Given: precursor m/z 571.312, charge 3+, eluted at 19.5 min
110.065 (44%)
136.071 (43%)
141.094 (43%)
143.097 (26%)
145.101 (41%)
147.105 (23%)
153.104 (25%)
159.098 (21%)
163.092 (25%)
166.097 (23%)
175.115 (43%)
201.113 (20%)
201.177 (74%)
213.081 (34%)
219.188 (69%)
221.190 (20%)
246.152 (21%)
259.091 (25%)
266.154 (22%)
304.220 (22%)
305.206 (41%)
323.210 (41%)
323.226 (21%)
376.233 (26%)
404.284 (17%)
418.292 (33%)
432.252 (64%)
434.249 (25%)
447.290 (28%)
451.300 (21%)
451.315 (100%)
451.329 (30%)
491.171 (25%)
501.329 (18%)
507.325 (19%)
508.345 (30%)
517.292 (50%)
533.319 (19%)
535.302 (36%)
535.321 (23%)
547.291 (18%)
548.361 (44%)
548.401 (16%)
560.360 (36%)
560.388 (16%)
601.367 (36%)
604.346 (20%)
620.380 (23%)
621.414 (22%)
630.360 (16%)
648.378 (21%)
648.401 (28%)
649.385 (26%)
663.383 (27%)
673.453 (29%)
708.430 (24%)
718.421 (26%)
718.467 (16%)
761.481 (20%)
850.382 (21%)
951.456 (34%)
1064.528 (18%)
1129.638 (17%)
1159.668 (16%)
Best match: [iTRAQ8plex]-ETILTSSEDGSLR, very strong, 99%
Modifications: an iTRAQ 8-plex tag on the N-terminus
Formula: C64[13C]7H122N19[15N]O28
Calculated monoisotopic mass: 1710.8943 Da
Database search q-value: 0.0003
Residues the ladder does not order: S6-E8, G10-R13
Explained peaks: y4 (432.252), y5 (547.291), y8 (850.382), y9 (951.456), y10 (1064.528), b1 (434.249), b2 (535.302), b3 (648.378), b4 (761.481), b2-18 (517.292), a3 (620.380)

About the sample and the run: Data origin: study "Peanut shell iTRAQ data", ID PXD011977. Sampled organism(s): Arachis hypogaea. Cleaved with trypsin. Instrument = TripleTOF 5600.